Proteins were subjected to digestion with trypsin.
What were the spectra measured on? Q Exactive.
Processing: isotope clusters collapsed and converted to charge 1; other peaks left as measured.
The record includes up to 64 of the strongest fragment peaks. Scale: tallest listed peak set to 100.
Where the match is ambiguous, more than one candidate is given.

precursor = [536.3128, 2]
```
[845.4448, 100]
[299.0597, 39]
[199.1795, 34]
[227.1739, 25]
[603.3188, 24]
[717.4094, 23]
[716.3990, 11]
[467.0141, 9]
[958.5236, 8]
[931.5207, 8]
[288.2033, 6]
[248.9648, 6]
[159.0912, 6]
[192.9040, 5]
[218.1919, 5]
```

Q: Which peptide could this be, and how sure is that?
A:
1. LLELWELR 99%

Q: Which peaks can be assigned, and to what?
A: {"159.0912": "Imm-W", "199.1795": "a2", "227.1739": "b2", "288.2033": "y2", "603.3188": "y4", "716.3990": "y5", "845.4448": "y6", "958.5236": "y7"}